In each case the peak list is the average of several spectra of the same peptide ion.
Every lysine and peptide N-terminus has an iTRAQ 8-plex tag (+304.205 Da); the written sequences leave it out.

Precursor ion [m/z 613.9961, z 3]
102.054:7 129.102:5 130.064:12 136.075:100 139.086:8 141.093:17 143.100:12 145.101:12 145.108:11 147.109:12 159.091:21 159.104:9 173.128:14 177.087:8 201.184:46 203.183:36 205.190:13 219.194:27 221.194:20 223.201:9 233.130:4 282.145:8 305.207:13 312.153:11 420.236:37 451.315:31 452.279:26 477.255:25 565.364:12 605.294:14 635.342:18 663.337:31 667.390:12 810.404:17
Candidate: N[Deamidated]GWFYSLSEK (99%)
Calculated mass: 1838.9664 Da
Intensity explained: 47%
Bond coverage: 6 of 9
Annotation: {"136.075": "immonium Y", "420.236": "b_1", "451.315": "y_1", "663.337": "b_3", "477.255": "b_2", "159.091": "immonium W", "635.342": "a_3", "810.404": "b_4", "305.207": "tag ion", "667.390": "y_3", "102.054": "immonium E"}

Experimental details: Organism of origin: Arabidopsis thaliana. Dissociation method: HCD.